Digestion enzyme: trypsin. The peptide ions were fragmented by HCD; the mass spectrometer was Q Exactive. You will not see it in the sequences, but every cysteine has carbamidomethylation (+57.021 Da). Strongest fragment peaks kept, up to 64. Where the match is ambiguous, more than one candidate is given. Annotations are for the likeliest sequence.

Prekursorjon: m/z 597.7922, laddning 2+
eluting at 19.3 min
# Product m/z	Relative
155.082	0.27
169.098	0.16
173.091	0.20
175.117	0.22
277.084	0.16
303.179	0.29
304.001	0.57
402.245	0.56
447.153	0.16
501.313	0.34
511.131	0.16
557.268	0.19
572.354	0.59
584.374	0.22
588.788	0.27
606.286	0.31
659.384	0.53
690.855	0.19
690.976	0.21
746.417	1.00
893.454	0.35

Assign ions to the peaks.
155.082: b2-18; 173.091: b2; 175.117: y1; 277.084: internal EM[+15.9949]; 303.179: y2; 402.245: y3; 501.313: y4; 572.354: y5; 588.788: prec-18(2+); 659.384: y6; 746.417: y7; 893.454: y8

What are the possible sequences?
ATEM[+15.9949]SSAVVQR
Reliability: 0.99
Alternative assignments: none close